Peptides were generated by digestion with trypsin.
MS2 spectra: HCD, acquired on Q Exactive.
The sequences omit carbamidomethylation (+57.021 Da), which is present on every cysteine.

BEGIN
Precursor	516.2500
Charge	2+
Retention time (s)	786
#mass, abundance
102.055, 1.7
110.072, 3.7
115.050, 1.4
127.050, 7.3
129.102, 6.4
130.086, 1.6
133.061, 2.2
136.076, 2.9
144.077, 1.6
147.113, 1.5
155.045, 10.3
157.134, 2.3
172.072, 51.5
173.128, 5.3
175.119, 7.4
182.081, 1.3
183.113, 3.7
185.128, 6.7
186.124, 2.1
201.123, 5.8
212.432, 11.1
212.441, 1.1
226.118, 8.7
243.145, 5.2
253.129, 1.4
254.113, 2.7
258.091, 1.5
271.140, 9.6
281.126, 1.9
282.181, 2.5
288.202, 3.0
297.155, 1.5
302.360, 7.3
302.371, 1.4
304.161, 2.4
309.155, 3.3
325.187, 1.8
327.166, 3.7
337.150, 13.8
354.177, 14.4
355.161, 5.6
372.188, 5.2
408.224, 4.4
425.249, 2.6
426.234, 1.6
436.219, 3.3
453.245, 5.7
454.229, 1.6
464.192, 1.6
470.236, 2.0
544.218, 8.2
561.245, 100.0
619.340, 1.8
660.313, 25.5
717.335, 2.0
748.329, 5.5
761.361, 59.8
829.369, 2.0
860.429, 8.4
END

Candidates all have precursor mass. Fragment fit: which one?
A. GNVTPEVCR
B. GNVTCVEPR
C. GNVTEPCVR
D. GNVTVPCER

Best fit: D

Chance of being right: 99%
Matched peaks: 102.055 [imm. E]; 144.077 [a2]; 155.045 [b2-NH3]; 172.072 [b2]; 173.128 [int VT-CO]; 175.119 [y1]; 183.113 [int VT-H2O]; 201.123 [int VT]; 243.145 [a3]; 253.129 [b3-H2O]; 254.113 [b3-NH3]; 258.091 [int PC]; 271.140 [b3]; 281.126 [y4^2]; 304.161 [y2]; 354.177 [b4-H2O]; 355.161 [b4-NH3]; 372.188 [b4]; 453.245 [b5-H2O]; 454.229 [b5-NH3]; 464.192 [y3]; 544.218 [y4-NH3]; 561.245 [y4]; 660.313 [y5]; 761.361 [y6]; 860.429 [y7]